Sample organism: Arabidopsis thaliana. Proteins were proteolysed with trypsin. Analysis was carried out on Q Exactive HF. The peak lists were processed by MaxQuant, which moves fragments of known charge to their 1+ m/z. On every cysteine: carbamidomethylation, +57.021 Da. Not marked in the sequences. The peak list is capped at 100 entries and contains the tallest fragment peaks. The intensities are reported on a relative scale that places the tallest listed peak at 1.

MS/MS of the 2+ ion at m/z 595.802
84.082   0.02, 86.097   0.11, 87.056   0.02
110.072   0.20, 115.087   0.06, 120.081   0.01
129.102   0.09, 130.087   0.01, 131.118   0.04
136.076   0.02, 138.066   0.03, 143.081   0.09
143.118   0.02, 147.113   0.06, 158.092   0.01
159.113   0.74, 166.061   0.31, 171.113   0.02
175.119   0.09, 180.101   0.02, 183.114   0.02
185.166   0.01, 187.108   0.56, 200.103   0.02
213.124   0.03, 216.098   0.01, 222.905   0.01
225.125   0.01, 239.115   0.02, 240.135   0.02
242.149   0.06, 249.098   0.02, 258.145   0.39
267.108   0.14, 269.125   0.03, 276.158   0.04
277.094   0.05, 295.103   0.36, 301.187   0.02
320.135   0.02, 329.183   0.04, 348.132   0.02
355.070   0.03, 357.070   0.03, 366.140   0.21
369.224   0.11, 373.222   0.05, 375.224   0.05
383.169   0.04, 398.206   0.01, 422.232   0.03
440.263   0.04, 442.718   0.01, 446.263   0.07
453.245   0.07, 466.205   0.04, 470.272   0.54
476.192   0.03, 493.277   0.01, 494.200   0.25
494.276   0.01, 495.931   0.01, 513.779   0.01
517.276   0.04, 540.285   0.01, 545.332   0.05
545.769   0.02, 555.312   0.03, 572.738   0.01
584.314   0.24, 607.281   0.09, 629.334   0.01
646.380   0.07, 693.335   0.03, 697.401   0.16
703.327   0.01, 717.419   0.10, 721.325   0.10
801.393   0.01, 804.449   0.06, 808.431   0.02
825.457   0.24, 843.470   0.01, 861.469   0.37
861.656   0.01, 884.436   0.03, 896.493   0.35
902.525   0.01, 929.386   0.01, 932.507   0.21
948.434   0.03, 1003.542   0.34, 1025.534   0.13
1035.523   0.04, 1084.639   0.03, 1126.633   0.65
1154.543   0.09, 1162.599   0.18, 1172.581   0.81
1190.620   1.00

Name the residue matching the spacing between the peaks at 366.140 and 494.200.
A residue mass of 128.059, that of glutamine (Q), matches the observed gap of 128.060.

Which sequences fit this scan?
- (+27.99)-HEAQLNPPTR (prob. 85%)
- something else (prob. 15%)

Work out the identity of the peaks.
imm L/I = 86.097; imm N = 87.056; imm H = 110.072; a1 = 138.066; y1-NH3 = 158.092; b1 = 166.061; y1 = 175.119; a2 = 267.108; b2-H2O = 277.094; b2 = 295.103; b3-H2O = 348.132; b3 = 366.140; y3 = 373.222; y4-NH3 = 453.245; a4 = 466.205; y4 = 470.272; b4-H2O = 476.192; b4 = 494.200; y5 = 584.314; b5 = 607.281; a6 = 693.335; y6 = 697.401; b6 = 721.325; y7-NH3 = 808.431; y7 = 825.457; y8 = 896.493; y9 = 1025.534